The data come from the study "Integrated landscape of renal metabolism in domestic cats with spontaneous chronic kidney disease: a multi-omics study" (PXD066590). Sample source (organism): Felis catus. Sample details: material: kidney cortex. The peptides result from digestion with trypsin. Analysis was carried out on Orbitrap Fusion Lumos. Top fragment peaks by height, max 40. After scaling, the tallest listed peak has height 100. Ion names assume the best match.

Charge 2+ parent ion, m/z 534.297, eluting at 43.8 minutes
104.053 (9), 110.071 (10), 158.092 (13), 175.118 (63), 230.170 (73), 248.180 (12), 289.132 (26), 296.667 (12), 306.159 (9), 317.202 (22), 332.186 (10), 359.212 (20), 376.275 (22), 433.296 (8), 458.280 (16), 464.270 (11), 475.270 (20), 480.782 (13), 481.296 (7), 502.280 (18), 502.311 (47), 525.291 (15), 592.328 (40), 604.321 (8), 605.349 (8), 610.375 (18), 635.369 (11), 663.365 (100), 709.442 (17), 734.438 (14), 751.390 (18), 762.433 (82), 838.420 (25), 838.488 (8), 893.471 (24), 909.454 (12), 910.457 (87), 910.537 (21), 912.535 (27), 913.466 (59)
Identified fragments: 175.118 (y1 +R), 306.159 (y2 +M), 604.321 (y5 +QAV), 751.390 (y6 +F), 317.202 (b1 +(tmt)-S), 464.270 (b2 +F), 592.328 (b3 +Q), 663.365 (b4 +A), 762.433 (b5 +V), 893.471 (b6 +M), 158.092 (y1-NH3), 289.132 (y2-NH3), 635.369 (a4), 734.438 (a5), 525.291 (precursor-H2O²⁺), 104.053 (immonium M), 230.170 (whole tag)
Proposed sequence: (tmt)-SFQAVMR - 0.99
Calculated monoisotopic mass: 1066.5796 Da | Matched intensity: 52% | Bonds covered: 6 of 6 | Organism: Felis catus | Residues whose order the peaks leave open: none